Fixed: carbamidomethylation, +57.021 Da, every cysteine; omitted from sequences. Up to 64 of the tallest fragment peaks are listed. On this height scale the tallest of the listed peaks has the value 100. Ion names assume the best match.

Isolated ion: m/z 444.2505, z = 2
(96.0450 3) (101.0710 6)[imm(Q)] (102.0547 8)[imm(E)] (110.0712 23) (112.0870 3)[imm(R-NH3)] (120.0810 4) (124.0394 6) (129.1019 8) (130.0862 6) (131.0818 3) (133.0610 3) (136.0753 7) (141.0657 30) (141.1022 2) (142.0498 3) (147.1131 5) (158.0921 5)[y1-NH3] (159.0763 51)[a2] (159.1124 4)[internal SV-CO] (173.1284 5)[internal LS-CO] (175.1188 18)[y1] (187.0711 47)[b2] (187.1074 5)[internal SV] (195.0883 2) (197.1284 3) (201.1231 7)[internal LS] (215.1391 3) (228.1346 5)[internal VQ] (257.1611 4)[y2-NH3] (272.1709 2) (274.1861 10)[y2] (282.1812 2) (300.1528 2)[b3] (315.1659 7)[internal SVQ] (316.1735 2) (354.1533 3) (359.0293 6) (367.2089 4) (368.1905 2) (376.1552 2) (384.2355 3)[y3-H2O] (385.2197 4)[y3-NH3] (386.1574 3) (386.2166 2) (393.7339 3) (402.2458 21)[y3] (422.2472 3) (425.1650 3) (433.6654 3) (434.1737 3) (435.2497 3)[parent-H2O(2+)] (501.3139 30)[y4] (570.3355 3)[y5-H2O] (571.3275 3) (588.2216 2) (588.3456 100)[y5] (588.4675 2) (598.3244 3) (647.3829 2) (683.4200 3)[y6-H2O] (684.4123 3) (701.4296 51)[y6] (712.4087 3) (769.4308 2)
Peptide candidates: {"GELSVQVR": 0.99}
Molecular formula: C37H66N12O13
Explained intensity: 70%
Backbone bonds with an ion: 6 of 7
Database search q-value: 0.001
Protein match: Lysine--tRNA ligase (lysS, Q1LPK6)

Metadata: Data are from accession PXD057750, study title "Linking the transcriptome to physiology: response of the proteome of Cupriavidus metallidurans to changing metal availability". Species sampled: Cupriavidus metallidurans CH34. Experimental condition: medium: Tris-buffered mineral salt medium with sodium gluconate. Proteolytic enzyme: trypsin. Spectra were acquired by HCD fragmentation; the instrument was Orbitrap Exploris 480.